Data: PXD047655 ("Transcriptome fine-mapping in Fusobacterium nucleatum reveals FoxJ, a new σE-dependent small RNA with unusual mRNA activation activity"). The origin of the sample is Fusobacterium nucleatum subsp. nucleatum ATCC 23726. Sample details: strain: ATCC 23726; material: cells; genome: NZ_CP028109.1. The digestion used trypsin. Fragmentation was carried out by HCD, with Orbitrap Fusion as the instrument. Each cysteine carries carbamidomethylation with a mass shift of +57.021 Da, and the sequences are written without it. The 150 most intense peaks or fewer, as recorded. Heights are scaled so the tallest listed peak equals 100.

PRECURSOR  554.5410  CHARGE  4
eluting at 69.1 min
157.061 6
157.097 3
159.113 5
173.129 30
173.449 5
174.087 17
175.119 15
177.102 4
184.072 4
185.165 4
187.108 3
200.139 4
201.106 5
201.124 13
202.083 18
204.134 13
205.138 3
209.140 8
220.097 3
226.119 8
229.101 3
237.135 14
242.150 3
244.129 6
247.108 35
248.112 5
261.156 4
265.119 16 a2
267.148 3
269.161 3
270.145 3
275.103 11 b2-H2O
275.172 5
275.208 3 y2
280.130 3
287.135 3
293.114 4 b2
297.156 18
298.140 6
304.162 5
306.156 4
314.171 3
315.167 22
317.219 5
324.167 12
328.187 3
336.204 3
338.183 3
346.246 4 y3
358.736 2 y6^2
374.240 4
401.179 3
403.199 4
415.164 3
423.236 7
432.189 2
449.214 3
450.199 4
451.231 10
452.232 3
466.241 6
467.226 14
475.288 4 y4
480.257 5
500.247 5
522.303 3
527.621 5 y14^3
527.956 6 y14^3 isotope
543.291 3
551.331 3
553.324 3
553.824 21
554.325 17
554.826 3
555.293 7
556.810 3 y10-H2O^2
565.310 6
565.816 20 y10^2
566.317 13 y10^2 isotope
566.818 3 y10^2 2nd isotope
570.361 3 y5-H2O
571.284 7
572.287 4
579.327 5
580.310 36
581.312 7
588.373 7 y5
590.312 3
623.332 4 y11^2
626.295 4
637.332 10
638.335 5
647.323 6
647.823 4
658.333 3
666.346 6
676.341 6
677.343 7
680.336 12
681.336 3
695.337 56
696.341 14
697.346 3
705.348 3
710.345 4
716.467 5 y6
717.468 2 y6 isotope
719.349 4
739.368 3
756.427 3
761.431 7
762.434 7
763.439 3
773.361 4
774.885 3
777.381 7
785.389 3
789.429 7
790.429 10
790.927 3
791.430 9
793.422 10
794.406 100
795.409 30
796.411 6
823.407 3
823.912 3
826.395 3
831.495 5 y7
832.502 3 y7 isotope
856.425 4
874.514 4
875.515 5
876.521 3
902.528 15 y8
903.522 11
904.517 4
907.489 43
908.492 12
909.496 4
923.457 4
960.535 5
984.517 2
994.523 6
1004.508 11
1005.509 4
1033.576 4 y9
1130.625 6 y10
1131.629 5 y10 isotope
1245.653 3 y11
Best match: EYGVSVHVVDPMADKIEAKK
Chance of being right: 0.90
Molecular formula: C98H159N25O31S; Calculated mass: 2214.1355 Da; Matched intensity: 13%; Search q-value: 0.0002; Source protein: Nucleotide sugar dehydrogenase (wbtE, D5RFH2); Measured neutral mass: 2214.135 Da
Likely co-fragmented peptide: NSIVDIYER [z=2] - y1 175.12, b2 202.08, y2 304.16, b3 315.17, y3 467.23, y4 580.31, y5 695.34, y6 794.41, y7 907.49, y8 994.52